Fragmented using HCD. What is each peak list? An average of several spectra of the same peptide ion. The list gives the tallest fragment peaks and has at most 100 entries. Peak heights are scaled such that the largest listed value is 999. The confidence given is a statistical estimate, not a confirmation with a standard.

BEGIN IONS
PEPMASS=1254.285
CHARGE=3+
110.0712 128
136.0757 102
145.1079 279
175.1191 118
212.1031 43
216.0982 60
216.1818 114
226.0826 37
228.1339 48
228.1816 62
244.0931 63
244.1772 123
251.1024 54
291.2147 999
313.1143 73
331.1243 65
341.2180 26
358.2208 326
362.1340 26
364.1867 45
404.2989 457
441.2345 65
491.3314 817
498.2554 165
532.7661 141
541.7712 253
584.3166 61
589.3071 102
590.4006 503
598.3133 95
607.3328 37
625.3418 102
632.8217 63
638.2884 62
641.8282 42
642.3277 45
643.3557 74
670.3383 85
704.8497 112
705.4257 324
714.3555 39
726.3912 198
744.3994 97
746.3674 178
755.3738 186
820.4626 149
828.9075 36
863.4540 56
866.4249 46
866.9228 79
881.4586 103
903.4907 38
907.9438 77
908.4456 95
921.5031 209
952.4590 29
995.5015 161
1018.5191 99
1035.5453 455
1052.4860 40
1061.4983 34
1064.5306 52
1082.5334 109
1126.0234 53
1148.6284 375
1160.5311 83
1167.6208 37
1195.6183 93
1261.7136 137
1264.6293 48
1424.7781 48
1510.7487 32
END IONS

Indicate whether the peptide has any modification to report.
Yes. Modification entry: an iTRAQ 4-plex tag on the N-terminus and an iTRAQ 4-plex tag on K33.

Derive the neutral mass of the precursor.
First m/z − 1.00728, then × 3: 3759.833 Da.

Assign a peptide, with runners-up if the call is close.
(+144.10)-VNPSTTHNSLSGSTFGTSSNESYIINTDDVSLK(+144.10) - secure

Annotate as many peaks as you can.
291.2147 → y1
491.3314 → y3
590.4006 → y4
404.2989 → y2
1035.5453 → y8
1148.6284 → y9
358.2208 → b2
705.4257 → y5
145.1079 → intact tag
541.7712 → b9 2+
921.5031 → y7
726.3912 → b6-H2O
755.3738 → b14-H2O 2+
498.2554 → b8 2+
995.5015 → b8
532.7661 → b9-H2O 2+
1261.7136 → y10
110.0712 → immonium H
244.1772 → b1
216.1818 → a1
704.8497 → b13-H2O 2+
1082.5334 → b9
881.4586 → b7
589.3071 → b10-H2O 2+
136.0757 → immonium Y
625.3418 → b5-H2O
1018.5191 → y8-NH3
744.3994 → b6
908.4456 → b17-H2O 2+ isotope
598.3133 → b10 2+
1195.6183 → b10
670.3383 → b12 2+
1160.5311 → b22-NH3 2+
866.9228 → b16 2+ isotope
907.9438 → b17-H2O 2+
643.3557 → b5
313.1143 → internal SNE-H2O
331.1243 → internal SNE
441.2345 → b7 2+
244.0931 → internal NE
632.8217 → b11-H2O 2+
638.2884 → internal PSTTHN
216.0982 → internal NT
863.4540 → b7-H2O
251.1024 → internal SY
1064.5306 → b9-H2O
1264.6293 → b11-H2O
228.1339 → internal IN
1424.7781 → y11
866.4249 → b16 2+
642.3277 → b11 2+ isotope
364.1867 → internal SYI
212.1031 → internal NP
641.8282 → b11 2+
1052.4860 → b20-NH3 2+
903.4907 → y7-H2O
1167.6208 → a10
226.0826 → internal NE-H2O
828.9075 → b15-H2O 2+
341.2180 → internal IIN

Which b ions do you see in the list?
b1, b2, b5, b6, b7, b8, b9, b10, b11, b12 and b16.

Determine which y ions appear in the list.
y1, y2, y3, y4, y5, y7, y8, y9, y10 and y11.

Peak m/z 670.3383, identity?
That's b12 2+ at m/z 670.3383, in other words the first 12 residues (VNPSTTHNSLSG), charge 2+.